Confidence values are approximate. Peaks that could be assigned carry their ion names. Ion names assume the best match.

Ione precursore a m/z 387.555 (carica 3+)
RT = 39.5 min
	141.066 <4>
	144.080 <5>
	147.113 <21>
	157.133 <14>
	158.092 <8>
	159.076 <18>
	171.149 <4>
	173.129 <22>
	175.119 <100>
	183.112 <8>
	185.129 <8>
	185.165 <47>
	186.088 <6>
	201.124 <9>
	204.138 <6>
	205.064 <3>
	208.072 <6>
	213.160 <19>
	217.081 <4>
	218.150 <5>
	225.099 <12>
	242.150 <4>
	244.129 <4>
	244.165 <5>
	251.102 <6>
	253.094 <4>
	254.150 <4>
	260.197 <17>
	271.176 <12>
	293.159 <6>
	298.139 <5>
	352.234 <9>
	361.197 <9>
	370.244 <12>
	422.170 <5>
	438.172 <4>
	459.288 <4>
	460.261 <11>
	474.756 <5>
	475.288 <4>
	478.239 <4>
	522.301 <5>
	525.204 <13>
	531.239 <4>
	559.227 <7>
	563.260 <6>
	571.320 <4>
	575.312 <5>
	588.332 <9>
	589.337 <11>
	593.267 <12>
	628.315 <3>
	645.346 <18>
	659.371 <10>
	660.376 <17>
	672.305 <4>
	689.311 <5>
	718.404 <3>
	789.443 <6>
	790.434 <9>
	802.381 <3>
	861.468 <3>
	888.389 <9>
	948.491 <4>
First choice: none found
Measured neutral mass: 1159.643 Da

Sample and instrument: Sample: Rattus norvegicus. The sample: strain: Sprague-Dawley; material: liver; treatment: disulfiram; dose: 100 mg/kg body weight; medium: standard diet; time: 12 weeks. The sample was digested using trypsin. The measurements used Q Exactive as the mass spectrometer and HCD for fragmentation.